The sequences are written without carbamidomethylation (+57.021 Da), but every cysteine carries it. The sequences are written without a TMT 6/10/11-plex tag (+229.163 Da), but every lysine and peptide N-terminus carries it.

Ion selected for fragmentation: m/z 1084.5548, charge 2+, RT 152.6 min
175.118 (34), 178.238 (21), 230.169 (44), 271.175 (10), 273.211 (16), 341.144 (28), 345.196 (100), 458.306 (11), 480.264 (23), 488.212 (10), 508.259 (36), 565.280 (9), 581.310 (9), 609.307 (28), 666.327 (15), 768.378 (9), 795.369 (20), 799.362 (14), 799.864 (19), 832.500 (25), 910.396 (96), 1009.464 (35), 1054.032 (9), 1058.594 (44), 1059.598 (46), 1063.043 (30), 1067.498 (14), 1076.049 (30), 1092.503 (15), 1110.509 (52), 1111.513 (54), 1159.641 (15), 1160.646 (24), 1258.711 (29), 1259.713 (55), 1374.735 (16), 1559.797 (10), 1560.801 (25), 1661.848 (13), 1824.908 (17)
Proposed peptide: DYTGEDVTPENFLAVLR (0.99)
Share of listed intensity explained: 74%
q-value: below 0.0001
Protein match: Legumain (LGMN, A0ABI7XKC3)
Observed mass: 2167.095 Da
Order not shown by the fragments: P9-E10, N11-L13, A14-L16
What each peak is: 175.118 [y1+] | 458.306 [y4+] | 832.500 [y7+] | 1058.594 [y9+] | 1159.641 [y10+] | 1258.711 [y11+] | 1559.797 [y14+] | 345.196 [b1+] | 508.259 [b2+] | 609.307 [b3+] | 666.327 [b4+] | 795.369 [b5+] | 910.396 [b6+] | 1009.464 [b7+] | 1110.509 [b8+] | 271.175 [y2-NH3+] | 1092.503 [b8-H2O+] | 480.264 [a2+] | 581.310 [a3+] | 1076.049 [precursor-NH3++] | 341.144 [internal PEN] | 488.212 [internal PENF] | 230.169 [tag ion] | 1059.598 [y9+ M+1] | 1111.513 [b8+ M+1]

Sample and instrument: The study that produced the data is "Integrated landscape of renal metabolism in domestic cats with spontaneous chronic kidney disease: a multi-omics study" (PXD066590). Taxon: Felis catus. The sample: material: kidney cortex. The protease here was trypsin. The measurements were made on Orbitrap Fusion Lumos.